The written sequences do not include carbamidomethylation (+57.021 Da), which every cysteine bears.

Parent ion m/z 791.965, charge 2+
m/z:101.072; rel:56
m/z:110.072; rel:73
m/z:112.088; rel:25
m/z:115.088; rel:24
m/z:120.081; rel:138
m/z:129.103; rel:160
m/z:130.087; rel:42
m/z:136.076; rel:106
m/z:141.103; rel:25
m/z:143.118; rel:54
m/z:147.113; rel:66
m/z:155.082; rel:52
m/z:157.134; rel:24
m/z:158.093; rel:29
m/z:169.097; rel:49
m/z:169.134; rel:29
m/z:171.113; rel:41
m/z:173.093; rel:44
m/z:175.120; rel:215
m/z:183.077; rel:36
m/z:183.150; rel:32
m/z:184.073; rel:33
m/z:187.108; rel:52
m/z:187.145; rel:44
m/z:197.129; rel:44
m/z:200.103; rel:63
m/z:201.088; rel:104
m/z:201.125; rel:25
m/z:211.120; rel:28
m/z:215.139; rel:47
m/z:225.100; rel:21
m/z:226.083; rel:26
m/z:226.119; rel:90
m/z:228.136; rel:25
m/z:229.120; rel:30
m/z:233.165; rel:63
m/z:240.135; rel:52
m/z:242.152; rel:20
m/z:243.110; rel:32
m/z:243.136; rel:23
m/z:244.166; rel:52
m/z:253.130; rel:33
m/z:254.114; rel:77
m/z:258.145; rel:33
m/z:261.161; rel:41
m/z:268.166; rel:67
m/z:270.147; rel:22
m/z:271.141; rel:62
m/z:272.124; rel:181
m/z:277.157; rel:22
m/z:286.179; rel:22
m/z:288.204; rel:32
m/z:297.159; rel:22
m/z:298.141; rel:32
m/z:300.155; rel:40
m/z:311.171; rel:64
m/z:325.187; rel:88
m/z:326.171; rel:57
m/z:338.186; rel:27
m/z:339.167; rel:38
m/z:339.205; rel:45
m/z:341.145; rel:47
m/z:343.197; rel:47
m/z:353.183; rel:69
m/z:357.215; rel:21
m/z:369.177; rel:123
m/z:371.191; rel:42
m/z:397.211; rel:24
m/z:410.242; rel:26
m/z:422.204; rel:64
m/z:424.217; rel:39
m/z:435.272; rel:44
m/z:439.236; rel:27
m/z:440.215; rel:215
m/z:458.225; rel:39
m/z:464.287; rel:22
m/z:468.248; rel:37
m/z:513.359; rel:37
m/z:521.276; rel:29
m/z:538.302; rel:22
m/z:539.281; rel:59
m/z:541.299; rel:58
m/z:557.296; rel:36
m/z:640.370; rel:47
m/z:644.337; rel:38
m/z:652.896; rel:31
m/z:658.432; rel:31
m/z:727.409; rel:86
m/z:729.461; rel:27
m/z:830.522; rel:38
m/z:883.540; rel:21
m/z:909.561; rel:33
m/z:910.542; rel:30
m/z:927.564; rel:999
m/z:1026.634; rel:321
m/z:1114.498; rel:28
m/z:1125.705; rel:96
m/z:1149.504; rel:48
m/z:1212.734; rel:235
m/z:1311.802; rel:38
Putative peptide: Q[Deamidated]AAVSVVPTASALVIR (confidence 98%)
Bonds covered: 11 of 15; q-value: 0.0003; Protein match: Large ribosomal subunit protein uL11 (rpl-12, Q9C285); Position in protein: 68-83; Residues the ladder does not order: Q1-A2, S11-V14
Peak annotations: 112.088 -> immonium R-NH3, 143.118 -> AV-CO internal, 158.093 -> y1-NH3, 169.097 -> VS-H2O internal, 169.134 -> VP-CO internal, 171.113 -> AV internal, 173.093 -> a2, 175.120 -> y1, 183.077 -> b2-H2O, 187.108 -> VS internal, 197.129 -> VP internal, 201.088 -> b2, 240.135 -> AVS-H2O internal, 242.152 -> AAV internal, 254.114 -> b3-H2O, 258.145 -> AVS internal, 268.166 -> VSV-H2O internal, 270.147 -> PTA internal, 272.124 -> b3, 286.179 -> VSV internal, 288.204 -> y2, 343.197 -> a4, 353.183 -> b4-H2O, 357.215 -> AVSV internal, 371.191 -> b4, 440.215 -> b5-H2O, 458.225 -> b5, 464.287 -> y9++, 539.281 -> b6-H2O, 541.299 -> PTASAL internal, 557.296 -> b6, 658.432 -> y6, 729.461 -> y7, 830.522 -> y8, 909.561 -> y9-H2O, 910.542 -> y9-NH3, 927.564 -> y9, 1026.634 -> y10, 1125.705 -> y11, 1212.734 -> y12, 1311.802 -> y13

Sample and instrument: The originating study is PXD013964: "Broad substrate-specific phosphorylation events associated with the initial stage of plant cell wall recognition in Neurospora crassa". Species sampled: Neurospora crassa. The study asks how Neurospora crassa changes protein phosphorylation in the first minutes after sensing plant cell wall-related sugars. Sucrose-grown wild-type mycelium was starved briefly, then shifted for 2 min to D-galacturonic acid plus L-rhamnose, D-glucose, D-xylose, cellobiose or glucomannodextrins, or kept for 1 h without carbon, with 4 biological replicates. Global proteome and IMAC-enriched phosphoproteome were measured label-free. Conditions of this sample: strain: FGSC 2489; genotype: wild type; medium: Vogel's salts, pre-grown on 2% sucrose; treatment: cellobiose; dose: 0.5%; time: 2 minute. Digest: trypsin. Acquired on Q Exactive.